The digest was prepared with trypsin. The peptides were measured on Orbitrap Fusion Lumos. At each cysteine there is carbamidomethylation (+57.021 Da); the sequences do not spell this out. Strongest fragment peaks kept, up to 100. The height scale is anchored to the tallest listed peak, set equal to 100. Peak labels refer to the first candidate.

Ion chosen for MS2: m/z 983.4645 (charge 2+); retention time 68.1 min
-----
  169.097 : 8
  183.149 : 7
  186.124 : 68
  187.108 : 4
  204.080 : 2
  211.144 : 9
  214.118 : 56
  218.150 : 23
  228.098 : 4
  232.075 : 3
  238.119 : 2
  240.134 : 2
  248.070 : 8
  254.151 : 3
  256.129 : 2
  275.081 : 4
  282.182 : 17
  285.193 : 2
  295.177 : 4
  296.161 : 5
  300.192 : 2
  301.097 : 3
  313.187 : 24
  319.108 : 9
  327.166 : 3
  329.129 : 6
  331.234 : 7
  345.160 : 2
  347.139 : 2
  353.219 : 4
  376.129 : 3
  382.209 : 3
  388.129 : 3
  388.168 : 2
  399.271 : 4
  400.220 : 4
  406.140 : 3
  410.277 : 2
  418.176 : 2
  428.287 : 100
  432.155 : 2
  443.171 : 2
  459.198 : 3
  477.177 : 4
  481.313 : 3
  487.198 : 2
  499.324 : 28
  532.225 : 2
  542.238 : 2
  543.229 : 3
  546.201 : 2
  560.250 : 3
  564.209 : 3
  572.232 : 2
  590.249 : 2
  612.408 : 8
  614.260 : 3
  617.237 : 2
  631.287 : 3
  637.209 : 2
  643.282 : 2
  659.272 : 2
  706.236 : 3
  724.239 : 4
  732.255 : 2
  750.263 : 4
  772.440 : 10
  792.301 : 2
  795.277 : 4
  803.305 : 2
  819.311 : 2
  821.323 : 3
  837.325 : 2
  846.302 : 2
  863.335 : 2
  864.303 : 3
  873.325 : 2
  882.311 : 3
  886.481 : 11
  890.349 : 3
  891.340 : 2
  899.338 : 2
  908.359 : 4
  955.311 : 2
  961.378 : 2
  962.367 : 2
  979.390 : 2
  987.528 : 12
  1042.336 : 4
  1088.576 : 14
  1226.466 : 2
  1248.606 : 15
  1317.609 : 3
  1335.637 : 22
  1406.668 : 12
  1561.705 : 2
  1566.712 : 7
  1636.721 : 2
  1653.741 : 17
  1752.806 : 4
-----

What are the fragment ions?
y2 (218.150), y3 (331.234), y4 (428.287), y5 (499.324), y6 (612.408), y7 (772.440), y8 (886.481), y9 (987.528), y10 (1088.576), y11 (1248.606), y12 (1335.637), y13 (1406.668), y14 (1566.712), y15 (1653.741), y16 (1752.806), b2 (214.118), b3 (313.187), b4 (400.220), b5 (560.250), b6 (631.287), b9 (979.390), y4-H2O (410.277), y15-NH3 (1636.721), b3-H2O (295.177), b3-NH3 (296.161), b4-H2O (382.209), b5-H2O (542.238), b5-NH3 (543.229), b6-NH3 (614.260), b9-H2O (961.378), b9-NH3 (962.367), a2 (186.124), a3 (285.193), internal-AP (169.097), internal-PL-CO (183.149), internal-VS (187.108), internal-CA-CO (204.080), internal-PL (211.144), internal-CA (232.075), internal-SC (248.070), internal-NC (275.081), internal-LAP (282.182), internal-SCA-H2O (301.097), internal-SCA (319.108), internal-VSC-H2O (329.129), internal-CLA (345.160), internal-VSC (347.139), internal-APLA (353.219), internal-TNC (376.129), internal-NCL (388.168), internal-SCAS (406.140), internal-VSCA (418.176), internal-CTTN (477.177)

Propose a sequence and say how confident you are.
NVVSCASCTTNCLAPLAK
P(correct): 0.99

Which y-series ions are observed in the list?
y2, y3, y4, y5, y6, y7, y8, y9, y10, y11, y12, y13, y14, y15 and y16.

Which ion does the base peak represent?
m/z 428.287 is due to y4, that is, the last 4 residues (PLAK), charge 1+.

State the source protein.
Glyceraldehyde-3-phosphate dehydrogenase (g.32510, A0A1B6ENF3, Cuerna arida), residues 200 to 217 (not unique: other genes encoding it, 1).